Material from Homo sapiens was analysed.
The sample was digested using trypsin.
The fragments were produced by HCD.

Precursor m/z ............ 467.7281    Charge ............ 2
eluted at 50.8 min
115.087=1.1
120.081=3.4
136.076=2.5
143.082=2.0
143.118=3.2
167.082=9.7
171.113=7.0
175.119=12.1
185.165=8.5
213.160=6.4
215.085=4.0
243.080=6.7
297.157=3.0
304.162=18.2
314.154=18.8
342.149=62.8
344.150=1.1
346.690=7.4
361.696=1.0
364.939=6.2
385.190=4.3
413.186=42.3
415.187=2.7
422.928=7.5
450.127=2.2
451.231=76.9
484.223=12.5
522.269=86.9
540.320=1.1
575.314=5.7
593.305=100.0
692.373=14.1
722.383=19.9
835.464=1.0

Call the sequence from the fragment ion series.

Precursor m/z 467.7281 at 2+ works out to 933.442 Da neutral mass.

Take water plus a proton (19.018) as the start and read the y series from the C-terminus:
y1 175.119: +156.101 = R
y2 304.162: +129.043 = E
y3 451.231: +147.069 = F
y4 522.269: +71.038 = A
y5 593.305: +71.036 = A
y6 692.373: +99.068 = V
Last y ion to whole peptide (MH+): 242.08 = unidentified residues

b ions in order from the N-terminus, measured from a proton (1.007):
b(n) 243.080: +242.073 = unidentified residues
b(n) 342.149: +99.069 = V
b(n) 413.186: +71.037 = A
b(n) 484.223: +71.037 = A
Subtracting water and the last b ion from MH+: 432.22 = unidentified residues

From these steps alone: (242.073 Da)VAAFER.

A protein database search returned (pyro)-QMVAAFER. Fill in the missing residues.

Gap 242.073 -> (pyro)-QM (242.073)
Calculated mass 933.438 Da; observed 933.442 Da.

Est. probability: 0.99
Labelled peaks:
175.12 → y1 +R
304.16 → y2 +E
451.23 → y3 +F
522.27 → y4 +A
593.31 → y5 +A
297.16 → y5^2
692.37 → y6 +V
346.69 → y6^2
243.08 → b2 +(pyro)-QM
342.15 → b3 +V
413.19 → b4 +A
484.22 → b5 +A
215.09 → a2
314.15 → a3
385.19 → a4
115.09 → internal AA-CO
143.08 → internal AA
143.12 → internal VA-CO
171.11 → internal VA
120.08 → Imm-F